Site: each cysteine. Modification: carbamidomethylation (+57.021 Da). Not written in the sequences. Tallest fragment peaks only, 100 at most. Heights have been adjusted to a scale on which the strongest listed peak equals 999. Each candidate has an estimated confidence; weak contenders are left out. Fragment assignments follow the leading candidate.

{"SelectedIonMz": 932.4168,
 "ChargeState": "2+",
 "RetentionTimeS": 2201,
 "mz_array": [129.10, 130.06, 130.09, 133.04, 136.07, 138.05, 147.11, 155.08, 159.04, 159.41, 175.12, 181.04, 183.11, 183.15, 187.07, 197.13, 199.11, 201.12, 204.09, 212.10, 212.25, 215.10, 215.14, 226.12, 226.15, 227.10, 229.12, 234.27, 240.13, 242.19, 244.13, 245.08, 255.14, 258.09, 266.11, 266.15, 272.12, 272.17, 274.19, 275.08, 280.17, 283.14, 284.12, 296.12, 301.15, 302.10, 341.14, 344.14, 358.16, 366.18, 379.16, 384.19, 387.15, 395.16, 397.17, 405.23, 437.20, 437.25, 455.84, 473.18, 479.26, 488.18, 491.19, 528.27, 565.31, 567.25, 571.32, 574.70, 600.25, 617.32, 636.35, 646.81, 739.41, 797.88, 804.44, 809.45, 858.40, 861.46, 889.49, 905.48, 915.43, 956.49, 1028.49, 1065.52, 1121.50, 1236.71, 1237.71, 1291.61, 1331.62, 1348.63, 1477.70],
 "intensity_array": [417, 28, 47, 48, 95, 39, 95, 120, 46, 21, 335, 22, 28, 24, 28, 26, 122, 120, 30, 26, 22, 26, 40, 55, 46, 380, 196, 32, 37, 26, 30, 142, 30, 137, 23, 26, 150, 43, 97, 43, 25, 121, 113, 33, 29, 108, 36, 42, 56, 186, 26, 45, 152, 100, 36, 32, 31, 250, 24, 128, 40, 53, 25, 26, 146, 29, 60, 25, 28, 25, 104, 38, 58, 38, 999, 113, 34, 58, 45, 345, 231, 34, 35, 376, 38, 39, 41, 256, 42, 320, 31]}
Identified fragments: 175.12 y1 +R | 274.19 y2 +V | 437.25 y3 +Y | 565.31 y4 +Q | 636.35 y5 +A | 804.44 y7 +PA | 905.48 y8 +T | 1065.52 y9 +C | 1291.61 y11 +PE | 1348.63 y12 +G | 159.04 b1 +[+43.0058]-D | 272.12 b2 +L | 387.15 b3 +D | 244.13 a2 | 155.08 int GP | 187.07 int EG | 199.11 int TP | 201.12 int LD-CO | 227.10 int PE | 229.12 int LD | 240.13 int PAA | 245.08 int DE | 266.11 int EGP-H2O | 284.12 int EGP | 302.10 int DEG | 358.16 int LDE | 488.18 int PECT | 133.04 imm C(cam) | 136.07 imm Y
Peptide matches:
  [+43.0058]-DLDEGPECTPAAQYVR (99%)
Chemical formula: C77H118N22O30S | Monoisotopic mass: 1862.8105 Da | Error: +4.6 ppm | Explained intensity: 61% | Bond coverage: 13 of 15 | Protein: Desmocollin-3 (DSC3, Q14574) | Taxon: Homo sapiens | Observed mass: 1862.819 Da | Order not fixed by the main ion series: P6-E7, P10-A11

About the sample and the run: Sample species: Homo sapiens. Sample conditions: material: lung tissue; clinical group: lung squamous cell carcinoma tumor; method: label-free LC-MS/MS, Q Exactive, basic reversed-phase fractionation; fraction: bRPLC fraction 12. Cleavage enzyme: trypsin. The data were collected using HCD fragmentation.